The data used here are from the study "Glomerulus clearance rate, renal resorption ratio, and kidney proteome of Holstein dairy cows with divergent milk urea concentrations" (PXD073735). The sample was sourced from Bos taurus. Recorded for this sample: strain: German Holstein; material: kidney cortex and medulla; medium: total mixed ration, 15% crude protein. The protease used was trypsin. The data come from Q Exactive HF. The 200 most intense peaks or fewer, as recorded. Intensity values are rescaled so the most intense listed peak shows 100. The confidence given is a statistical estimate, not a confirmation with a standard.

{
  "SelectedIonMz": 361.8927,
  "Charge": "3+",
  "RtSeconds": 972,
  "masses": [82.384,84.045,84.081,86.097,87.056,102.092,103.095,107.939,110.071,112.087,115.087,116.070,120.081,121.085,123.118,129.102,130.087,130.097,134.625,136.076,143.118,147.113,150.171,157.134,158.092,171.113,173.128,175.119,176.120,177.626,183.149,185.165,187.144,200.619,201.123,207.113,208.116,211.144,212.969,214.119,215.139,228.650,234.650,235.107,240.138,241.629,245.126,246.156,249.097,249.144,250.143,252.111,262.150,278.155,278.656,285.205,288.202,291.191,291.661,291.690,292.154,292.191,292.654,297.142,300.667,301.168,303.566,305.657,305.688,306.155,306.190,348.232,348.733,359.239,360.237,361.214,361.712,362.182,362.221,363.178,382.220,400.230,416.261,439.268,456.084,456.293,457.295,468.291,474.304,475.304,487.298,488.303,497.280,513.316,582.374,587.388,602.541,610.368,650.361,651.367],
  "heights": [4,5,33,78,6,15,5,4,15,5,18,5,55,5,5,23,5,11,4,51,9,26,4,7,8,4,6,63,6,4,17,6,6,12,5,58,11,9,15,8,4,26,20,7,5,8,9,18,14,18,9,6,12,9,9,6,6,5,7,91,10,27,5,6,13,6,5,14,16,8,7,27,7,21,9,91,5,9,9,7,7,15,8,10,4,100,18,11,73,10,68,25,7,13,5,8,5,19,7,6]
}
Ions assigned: 84.081 [imm(K-NH3)] | 86.097 [imm(L/I)] | 112.087 [imm(R-NH3)] | 158.092 [y(1)-NH3] | 175.119 [y(1)] | 176.120 [y(1) isotope] | 200.619 [b(3) 2+] | 201.123 [b(3) 2+ isotope] | 228.650 [y(4)-H2O 2+] | 240.138 [b(4)-H2O 2+] | 245.126 [y(2)-NH3] | 249.144 [b(4) 2+] | 262.150 [y(2)] | 285.205 [b(2)] | 305.688 [b(5) 2+] | 306.190 [b(5) 2+ isotope] | 382.220 [b(3)-H2O] | 400.230 [b(3)] | 456.293 [y(4)-H2O] | 457.295 [y(4)-H2O isotope] | 474.304 [y(4)] | 475.304 [y(4) isotope] | 497.280 [b(4)] | 582.374 [a(5)] | 587.388 [y(5)] | 610.368 [b(5)]
ID: RKDPLIVSR
Estimated probability: 99%
Modifications: none | Calculated mass: 1082.6560 Da | Mass error: +0.2 ppm | Cleavages seen: 6 of 8 | Precursor neutral mass: 1082.656 Da